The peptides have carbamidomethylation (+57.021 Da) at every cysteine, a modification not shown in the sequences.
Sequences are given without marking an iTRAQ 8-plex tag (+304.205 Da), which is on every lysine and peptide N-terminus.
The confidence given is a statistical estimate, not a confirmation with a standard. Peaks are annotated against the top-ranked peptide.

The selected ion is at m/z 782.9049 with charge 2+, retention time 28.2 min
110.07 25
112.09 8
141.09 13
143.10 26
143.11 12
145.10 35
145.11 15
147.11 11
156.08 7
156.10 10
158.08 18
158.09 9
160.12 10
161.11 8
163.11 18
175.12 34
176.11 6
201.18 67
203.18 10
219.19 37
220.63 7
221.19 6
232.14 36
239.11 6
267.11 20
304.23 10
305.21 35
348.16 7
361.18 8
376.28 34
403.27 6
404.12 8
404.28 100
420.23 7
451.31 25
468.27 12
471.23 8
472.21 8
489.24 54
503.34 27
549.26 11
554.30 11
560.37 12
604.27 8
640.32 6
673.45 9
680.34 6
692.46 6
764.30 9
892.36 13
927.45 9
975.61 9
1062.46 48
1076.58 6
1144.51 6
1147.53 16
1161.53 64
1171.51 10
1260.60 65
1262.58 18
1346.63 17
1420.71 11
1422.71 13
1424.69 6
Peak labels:
- b1, 404.28
- y10, 1161.53
- y4, 489.24
- y9, 1062.46
- y2, 232.14
- y1, 175.12
- a1, 376.28
- b2, 503.34
- y7, 892.36
- b3, 560.37
- y6, 764.30
- y1-NH3, 158.09
- b4, 673.45
- y3, 361.18
- imm R-NH3, 112.09
- y4-NH3, 472.21
- y5, 604.27
- int QCD, 404.12
- y4-H2O, 471.23
- b7, 1076.58
- y10-NH3, 1144.51
Proposed sequence: VVGIQCDQEGR - confident
Modifications: only the fixed ones; Molecular formula: C57[13C]7H109N20[15N]O22S; Precursor mass error: -1.9 ppm; Share of listed intensity explained: 43%; From protein: DNA replication licensing factor MCM5 (C7M84_000916, A0A3R7QW06); Position in protein: 292-302

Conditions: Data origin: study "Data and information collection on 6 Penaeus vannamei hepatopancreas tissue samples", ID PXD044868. The sample analysed here came from Penaeus vannamei. Sample conditions: material: hepatopancreas; treatment: white spot syndrome virus infection; time: 12 h post infection. Digestion was done with trypsin. The instrument in this experiment was Q Exactive HF.